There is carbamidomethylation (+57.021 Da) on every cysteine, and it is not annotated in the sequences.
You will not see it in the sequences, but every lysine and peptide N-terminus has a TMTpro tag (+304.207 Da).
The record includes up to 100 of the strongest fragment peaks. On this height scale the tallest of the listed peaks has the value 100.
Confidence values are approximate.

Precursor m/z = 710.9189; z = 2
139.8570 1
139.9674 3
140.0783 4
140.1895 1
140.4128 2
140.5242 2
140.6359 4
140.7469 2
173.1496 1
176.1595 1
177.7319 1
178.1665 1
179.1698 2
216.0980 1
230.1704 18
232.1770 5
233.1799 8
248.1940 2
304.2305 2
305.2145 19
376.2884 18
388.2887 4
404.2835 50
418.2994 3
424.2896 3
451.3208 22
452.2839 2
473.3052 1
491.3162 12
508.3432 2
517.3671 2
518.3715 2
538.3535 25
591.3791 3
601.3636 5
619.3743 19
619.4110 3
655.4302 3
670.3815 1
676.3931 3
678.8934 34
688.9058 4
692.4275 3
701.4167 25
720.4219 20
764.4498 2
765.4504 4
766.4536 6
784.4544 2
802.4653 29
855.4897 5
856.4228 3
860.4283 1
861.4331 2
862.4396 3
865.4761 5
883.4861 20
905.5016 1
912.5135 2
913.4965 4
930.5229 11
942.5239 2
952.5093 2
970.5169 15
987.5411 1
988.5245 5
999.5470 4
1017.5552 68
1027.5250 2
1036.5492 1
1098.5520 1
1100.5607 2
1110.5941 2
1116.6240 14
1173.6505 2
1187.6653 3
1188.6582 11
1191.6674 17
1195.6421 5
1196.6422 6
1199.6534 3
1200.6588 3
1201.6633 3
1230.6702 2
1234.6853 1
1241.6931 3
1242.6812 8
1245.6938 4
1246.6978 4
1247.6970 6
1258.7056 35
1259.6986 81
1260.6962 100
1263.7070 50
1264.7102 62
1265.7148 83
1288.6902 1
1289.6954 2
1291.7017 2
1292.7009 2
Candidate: VSQTYSK
Probability correct: 99%
PTMs: only the fixed ones
Molecular formula: C51[13C]14H107N11[15N]4O19
Calculated monoisotopic mass: 1419.8219 Da
Mass error: +1.0 ppm
Explained intensity: 37%
Bond coverage: 6 of 6
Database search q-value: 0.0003
Protein: Adenylate cyclase type 9 (Adcy9, P51830)
Location: 1046-1052
Organism: Mus musculus
Measured neutral mass: 1419.823 Da
Residues whose order the peaks leave open: none
Assigned peaks:
mz,ion
305.2145,whole tag
376.2884,a1
404.2835,b1
451.3208,y1
473.3052,b2-18
491.3162,b2
538.3535,y2
591.3791,a3
601.3636,b3-18
619.3743,b3
692.4275,a4
701.4167,y3
720.4219,b4
784.4544,y4-18
802.4653,y4
855.4897,a5
865.4761,b5-18
883.4861,b5
912.5135,y5-18
913.4965,y5-17
930.5229,y5
942.5239,a6
952.5093,b6-18
970.5169,b6
999.5470,y6-18
1017.5552,y6

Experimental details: In terms of species, the sample is from Mus musculus. Sample conditions: extract: streptavidin-enriched biotinylated proteins; fraction: fraction 7. Digestion protease: trypsin. Fragmentation used: HCD.